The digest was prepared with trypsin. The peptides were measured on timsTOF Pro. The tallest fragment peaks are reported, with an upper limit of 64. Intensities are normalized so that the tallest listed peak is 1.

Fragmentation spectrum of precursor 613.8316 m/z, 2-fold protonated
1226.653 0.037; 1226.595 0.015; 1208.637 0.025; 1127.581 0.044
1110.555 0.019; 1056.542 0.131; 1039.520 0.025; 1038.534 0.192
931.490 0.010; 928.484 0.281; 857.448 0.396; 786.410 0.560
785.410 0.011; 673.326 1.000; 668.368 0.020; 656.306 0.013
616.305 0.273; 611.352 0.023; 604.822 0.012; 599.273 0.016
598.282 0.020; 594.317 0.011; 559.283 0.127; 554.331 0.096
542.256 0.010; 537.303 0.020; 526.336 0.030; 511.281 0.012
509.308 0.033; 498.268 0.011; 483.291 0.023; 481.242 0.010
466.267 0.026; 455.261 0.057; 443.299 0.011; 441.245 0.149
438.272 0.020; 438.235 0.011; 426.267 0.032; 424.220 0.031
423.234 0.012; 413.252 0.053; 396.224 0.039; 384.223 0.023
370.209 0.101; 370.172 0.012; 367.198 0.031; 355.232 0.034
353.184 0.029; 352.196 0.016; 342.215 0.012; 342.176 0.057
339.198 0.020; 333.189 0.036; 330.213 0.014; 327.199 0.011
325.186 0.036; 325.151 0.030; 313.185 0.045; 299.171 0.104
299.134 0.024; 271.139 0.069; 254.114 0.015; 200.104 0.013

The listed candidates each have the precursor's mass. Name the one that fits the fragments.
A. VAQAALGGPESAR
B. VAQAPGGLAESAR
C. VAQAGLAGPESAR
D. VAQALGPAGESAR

A, VAQAALGGPESAR.

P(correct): 0.99
Assignments:
* 200.104 = int AQ
* 271.139 = int AQA
* 299.171 = b3
* 313.185 = int AALG
* 325.186 = int LGGP
* 333.189 = y3
* 342.176 = int AQAA
* 342.215 = a4
* 352.196 = b4-18
* 353.184 = b4-17
* 370.209 = b4
* 384.223 = int QAAL
* 413.252 = a5
* 423.234 = b5-18
* 424.220 = b5-17
* 441.245 = b5
* 526.336 = a6
* 537.303 = b6-17
* 542.256 = y5-17
* 554.331 = b6
* 559.283 = y5
* 599.273 = y6-17
* 604.822 = p-18^2
* 611.352 = b7
* 616.305 = y6
* 656.306 = y7-17
* 668.368 = b8
* 673.326 = y7
* 786.410 = y8
* 857.448 = y9
* 928.484 = y10
* 1038.534 = y11-18
* 1039.520 = y11-17
* 1056.542 = y11
* 1110.555 = y12-17
* 1127.581 = y12
* 1226.653 = p